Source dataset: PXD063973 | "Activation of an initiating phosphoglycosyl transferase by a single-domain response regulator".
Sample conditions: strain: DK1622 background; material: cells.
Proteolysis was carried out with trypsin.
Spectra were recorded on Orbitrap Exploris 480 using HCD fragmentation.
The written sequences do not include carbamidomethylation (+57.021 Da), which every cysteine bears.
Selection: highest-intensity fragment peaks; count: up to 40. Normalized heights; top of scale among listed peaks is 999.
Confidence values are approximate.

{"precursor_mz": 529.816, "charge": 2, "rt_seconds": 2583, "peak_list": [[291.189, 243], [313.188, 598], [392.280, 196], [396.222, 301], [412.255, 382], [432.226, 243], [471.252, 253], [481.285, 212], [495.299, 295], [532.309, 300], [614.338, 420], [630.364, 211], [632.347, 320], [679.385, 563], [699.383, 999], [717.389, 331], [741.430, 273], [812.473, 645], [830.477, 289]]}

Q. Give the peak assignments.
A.
mz,ion
313.188,b4
412.255,b5
630.364,b7
717.389,b8
830.477,b9
699.383,b8-H2O
812.473,b9-H2O

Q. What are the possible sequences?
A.
#1 VVGGVFASLLP	99%

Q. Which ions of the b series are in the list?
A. b4, b5, b7, b8 and b9.

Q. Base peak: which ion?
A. Ion b8-H2O is the peak at m/z 699.383: the first 8 residues (VVGGVFAS), charge 1+ after loss of water.

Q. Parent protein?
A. DUF3817 domain-containing protein (MXAN_7409, Q1CVQ8), residues 72 to 82.

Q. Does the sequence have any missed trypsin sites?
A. No site was missed.